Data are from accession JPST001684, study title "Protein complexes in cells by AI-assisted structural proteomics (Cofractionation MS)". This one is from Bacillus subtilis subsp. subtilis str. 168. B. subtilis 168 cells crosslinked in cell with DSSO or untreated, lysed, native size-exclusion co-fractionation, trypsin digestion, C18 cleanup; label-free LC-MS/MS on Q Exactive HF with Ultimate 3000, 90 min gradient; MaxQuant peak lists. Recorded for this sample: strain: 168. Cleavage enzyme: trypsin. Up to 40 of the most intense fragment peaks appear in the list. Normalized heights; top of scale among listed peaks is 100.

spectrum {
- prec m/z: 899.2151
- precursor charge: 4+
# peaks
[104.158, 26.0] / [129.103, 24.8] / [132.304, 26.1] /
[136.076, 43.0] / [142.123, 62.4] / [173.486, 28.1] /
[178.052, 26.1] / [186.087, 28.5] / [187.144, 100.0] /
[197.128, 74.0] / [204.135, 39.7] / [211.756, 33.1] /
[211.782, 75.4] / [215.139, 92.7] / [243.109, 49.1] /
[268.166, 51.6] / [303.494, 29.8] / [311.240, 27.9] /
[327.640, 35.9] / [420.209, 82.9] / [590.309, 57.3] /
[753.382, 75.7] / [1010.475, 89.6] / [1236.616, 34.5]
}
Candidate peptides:
1) LTANQNLMIANVSSDKKEEISALIEQYGLTDGK (prob. 60%)
2) anything else (prob. 40%)
Matched peaks: y2 at 204.14, y4 at 420.21, y6 at 590.31, y7 at 753.38, y9 at 1010.48, b2 at 215.14, y1-H2O at 129.10, b2-H2O at 197.13, b3-H2O at 268.17, a2 at 187.14, internal AN at 186.09, internal NQ at 243.11, imm(Y) at 136.08